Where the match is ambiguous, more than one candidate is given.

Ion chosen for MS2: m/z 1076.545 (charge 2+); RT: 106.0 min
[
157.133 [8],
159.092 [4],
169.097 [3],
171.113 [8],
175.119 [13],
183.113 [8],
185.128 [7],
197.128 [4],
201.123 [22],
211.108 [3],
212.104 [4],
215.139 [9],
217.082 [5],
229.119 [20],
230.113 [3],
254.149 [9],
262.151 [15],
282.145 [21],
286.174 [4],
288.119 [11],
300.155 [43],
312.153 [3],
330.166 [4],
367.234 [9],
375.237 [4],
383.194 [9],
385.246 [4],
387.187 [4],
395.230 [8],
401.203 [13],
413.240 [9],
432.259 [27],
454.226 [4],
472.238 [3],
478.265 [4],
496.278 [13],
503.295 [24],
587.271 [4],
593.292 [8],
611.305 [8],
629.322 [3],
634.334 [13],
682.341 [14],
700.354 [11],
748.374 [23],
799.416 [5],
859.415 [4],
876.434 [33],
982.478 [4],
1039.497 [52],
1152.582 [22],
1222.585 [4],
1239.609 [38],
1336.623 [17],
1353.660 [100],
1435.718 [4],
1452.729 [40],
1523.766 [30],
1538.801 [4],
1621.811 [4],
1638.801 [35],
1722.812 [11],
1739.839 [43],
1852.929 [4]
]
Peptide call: EVALTDAVNSLYQNMAGLSR [firm]
Theoretical neutral mass: 2151.0630 Da
Explained intensity: 91%
Backbone bonds with an ion: 18 of 19
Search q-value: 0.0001
Taxon: Phaeocystis antarctica
Residues whose order the peaks leave open: E1-V2
Labelled peaks:
AL-CO internal 157.133
VA internal 171.113
y1+ 175.119
AL internal 185.128
LT-H2O internal 197.128
a2+ 201.123
b2-H2O+ 211.108
LT internal 215.139
TD internal 217.082
b2+ 229.119
y2+ 262.151
b3-H2O+ 282.145
ALT internal 286.174
TDA internal 288.119
b3+ 300.155
LTD internal 330.166
y3+ 375.237
a4+ 385.246
TDAV internal 387.187
b4-H2O+ 395.230
ALTD internal 401.203
b4+ 413.240
y4+ 432.259
b5-H2O+ 496.278
y5+ 503.295
b6-H2O+ 611.305
b6+ 629.322
y6+ 634.334
b7-H2O+ 682.341
b7+ 700.354
y7+ 748.374
b8+ 799.416
y8-NH3+ 859.415
y8+ 876.434
b10-H2O+ 982.478
y9+ 1039.497
y10+ 1152.582
y11-NH3+ 1222.585
y11+ 1239.609
y12-NH3+ 1336.623
y12+ 1353.660
y13-NH3+ 1435.718
y13+ 1452.729
y14+ 1523.766
y15+ 1638.801
y16-NH3+ 1722.812
y16+ 1739.839
y17+ 1852.929

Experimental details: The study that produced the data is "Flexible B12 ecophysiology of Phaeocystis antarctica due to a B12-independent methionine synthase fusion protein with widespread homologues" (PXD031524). This one is from Phaeocystis antarctica. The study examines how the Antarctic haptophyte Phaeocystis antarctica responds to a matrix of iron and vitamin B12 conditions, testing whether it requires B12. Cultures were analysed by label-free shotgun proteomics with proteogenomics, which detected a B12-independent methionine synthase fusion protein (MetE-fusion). Peptides were produced with trypsin as the protease. Source instrument: Q Exactive.